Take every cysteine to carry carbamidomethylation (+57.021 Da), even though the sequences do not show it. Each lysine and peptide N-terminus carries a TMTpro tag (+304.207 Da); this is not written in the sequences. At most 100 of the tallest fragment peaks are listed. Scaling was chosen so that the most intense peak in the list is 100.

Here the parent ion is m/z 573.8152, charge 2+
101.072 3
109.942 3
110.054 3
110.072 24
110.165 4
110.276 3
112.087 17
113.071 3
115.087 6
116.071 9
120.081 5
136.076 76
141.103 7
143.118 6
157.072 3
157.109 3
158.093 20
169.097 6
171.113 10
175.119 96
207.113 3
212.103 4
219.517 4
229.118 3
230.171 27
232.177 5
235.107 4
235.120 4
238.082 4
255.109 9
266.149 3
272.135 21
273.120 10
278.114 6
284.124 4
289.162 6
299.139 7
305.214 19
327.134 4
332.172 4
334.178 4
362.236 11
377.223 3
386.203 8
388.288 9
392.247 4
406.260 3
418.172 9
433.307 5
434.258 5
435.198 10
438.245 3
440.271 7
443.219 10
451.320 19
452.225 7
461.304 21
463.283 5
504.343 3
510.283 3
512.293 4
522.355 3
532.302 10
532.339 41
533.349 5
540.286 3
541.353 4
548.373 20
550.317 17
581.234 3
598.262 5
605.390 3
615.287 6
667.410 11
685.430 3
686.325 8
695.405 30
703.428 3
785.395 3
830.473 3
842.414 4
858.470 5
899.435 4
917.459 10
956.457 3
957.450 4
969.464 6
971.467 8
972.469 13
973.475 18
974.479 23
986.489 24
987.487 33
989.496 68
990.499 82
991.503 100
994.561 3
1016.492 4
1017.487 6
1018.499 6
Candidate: GVAYYNR
Confidence in the match: near certain, 99%
Mods: only the fixed ones
Monoisotopic mass: 1145.6154 Da
Backbone bonds with an ion: 6 of 6
Neutral mass: 1145.616 Da
Marked peaks:
- 175.12: y1
- 289.16: y2
- 452.23: y3
- 615.29: y4
- 686.33: y5
- 785.40: y6
- 362.24: b1
- 461.30: b2
- 532.34: b3
- 695.41: b4
- 858.47: b5
- 157.11: y1-H2O
- 158.09: y1-NH3
- 272.14: y2-NH3
- 435.20: y3-NH3
- 598.26: y4-NH3
- 433.31: a2
- 504.34: a3
- 667.41: a4
- 830.47: a5
- 334.18: internal-VAY
- 112.09: imm. R-NH3
- 136.08: imm. Y
- 305.21: tag ion

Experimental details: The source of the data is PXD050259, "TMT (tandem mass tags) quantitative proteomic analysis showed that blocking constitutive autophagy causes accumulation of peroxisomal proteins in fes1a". Organism: Arabidopsis thaliana. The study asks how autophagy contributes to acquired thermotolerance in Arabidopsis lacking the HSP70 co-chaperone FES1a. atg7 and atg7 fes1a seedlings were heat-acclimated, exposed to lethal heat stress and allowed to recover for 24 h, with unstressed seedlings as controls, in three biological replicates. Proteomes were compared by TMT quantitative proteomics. Experimental condition: material: seedlings; medium: MS solid medium. Proteins were digested with trypsin. Instrument and fragmentation method: Q Exactive HF, HCD.